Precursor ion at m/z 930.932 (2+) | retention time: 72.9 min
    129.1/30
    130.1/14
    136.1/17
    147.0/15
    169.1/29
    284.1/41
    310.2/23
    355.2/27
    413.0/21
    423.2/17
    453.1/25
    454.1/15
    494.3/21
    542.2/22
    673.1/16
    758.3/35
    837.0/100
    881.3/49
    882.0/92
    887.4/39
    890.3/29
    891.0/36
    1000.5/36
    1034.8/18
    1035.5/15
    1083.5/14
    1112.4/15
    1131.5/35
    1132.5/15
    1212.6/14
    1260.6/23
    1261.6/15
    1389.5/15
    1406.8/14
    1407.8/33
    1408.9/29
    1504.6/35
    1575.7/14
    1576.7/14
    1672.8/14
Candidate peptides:
1) STPADEEMLETYALYK, firm, 99%
Modifications: none; Formula: C82H125N17O30S; Bond coverage: 13 of 15; Order not shown by the fragments: S1-T2, T11-Y12
Annotation: {"837.0": "y14(2+)", "887.4": "y7", "1000.5": "y8", "1131.5": "y9", "758.3": "y6", "1504.6": "y12", "129.1": "y1-H2O", "1260.6": "y10", "310.2": "y2", "494.3": "y4", "136.1": "Y immonium", "423.2": "y3", "1389.5": "y11", "1261.6": "y10 isotope", "1132.5": "y9 isotope", "147.0": "y1", "1672.8": "y14", "1576.7": "y13 isotope", "1575.7": "y13"}

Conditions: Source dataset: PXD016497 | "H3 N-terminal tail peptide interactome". The sample under study is from Xenopus laevis. Sample details: material: egg extract; extract: biotinylated H3.3 N-terminal tail peptide pull-down, streptavidin beads. Digestion was done with trypsin. The instrument in this experiment was Orbitrap Fusion; ions were fragmented by HCD. Fragment masses are of low resolution, good to about 0.5 m/z.